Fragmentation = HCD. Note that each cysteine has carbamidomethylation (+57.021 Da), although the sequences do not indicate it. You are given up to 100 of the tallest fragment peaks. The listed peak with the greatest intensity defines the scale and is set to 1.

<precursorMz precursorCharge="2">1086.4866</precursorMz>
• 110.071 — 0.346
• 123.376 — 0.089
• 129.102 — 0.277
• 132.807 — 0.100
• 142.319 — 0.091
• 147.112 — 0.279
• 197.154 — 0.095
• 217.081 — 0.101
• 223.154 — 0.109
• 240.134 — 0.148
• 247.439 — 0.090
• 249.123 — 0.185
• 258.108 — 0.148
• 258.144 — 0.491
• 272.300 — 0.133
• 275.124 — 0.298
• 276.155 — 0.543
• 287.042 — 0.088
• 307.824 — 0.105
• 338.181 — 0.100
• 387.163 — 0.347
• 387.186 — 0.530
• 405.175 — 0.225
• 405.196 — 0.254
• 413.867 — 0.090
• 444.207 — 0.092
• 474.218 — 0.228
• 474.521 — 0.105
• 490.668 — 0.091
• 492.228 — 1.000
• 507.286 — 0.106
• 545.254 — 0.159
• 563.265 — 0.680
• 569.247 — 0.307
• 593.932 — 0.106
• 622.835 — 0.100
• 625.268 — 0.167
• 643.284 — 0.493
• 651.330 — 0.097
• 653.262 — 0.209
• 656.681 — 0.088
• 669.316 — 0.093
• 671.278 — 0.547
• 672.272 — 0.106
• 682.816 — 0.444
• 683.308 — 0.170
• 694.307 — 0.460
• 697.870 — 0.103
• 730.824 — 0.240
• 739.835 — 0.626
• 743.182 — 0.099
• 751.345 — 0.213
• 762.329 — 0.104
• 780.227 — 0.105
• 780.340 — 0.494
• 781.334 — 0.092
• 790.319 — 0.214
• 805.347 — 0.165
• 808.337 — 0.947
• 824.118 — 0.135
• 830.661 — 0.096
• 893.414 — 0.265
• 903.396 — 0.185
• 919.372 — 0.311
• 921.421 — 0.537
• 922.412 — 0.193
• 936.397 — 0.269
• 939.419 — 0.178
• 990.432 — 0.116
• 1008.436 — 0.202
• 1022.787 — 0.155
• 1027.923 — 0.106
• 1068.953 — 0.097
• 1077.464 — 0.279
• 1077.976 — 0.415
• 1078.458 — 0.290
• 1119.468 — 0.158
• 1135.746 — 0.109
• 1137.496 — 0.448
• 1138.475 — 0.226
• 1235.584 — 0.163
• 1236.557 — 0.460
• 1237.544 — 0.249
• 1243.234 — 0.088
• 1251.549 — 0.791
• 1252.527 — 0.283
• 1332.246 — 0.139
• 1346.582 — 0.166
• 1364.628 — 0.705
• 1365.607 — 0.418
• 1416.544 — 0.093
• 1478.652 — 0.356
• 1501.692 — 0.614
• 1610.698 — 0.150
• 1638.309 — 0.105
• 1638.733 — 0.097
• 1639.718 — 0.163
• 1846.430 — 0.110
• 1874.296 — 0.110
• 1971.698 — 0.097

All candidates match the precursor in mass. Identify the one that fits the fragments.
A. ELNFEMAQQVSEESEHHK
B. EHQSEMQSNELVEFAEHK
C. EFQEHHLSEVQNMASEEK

C
Matched b and y ions stand at 2 for A, 1 for B and 24 for C.

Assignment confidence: 99%
Fragment annotation:
- 110.071: Imm-H
- 129.102: y(1)-H2O
- 147.112: y(1)
- 217.081: internal SE
- 249.123: a(2)
- 258.108: internal QE
- 258.144: y(2)-H2O
- 275.124: internal HH
- 276.155: y(2)
- 338.181: internal HLS
- 387.163: b(3)-H2O
- 387.186: y(3)-H2O
- 405.175: b(3)
- 405.196: y(3)
- 444.207: internal SEVQ
- 474.218: y(4)-H2O
- 492.228: y(4)
- 545.254: y(5)-H2O
- 563.265: y(5)
- 569.247: b(9)(2+)
- 643.284: a(5)
- 653.262: b(5)-H2O
- 671.278: b(5)
- 682.816: b(11)(2+)
- 694.307: y(6)
- 730.824: b(12)-H2O(2+)
- 739.835: b(12)(2+)
- 751.345: y(13)(2+)
- 780.340: a(6)
- 790.319: b(6)-H2O
- 805.347: b(13)(2+)
- 808.337: b(6)
- 903.396: b(7)-H2O
- 919.372: y(8)-NH3
- 921.421: b(7)
- 936.397: y(8)
- 939.419: y(16)-H2O(2+)
- 990.432: b(8)-H2O
- 1008.436: b(8)
- 1077.464: parent-H2O(2+)
- 1077.976: parent-NH3(2+)
- 1119.468: b(9)-H2O
- 1137.496: b(9)
- 1236.557: b(10)
- 1251.549: y(11)
- 1364.628: b(11)
- 1478.652: b(12)
- 1501.692: y(13)
- 1638.733: y(14)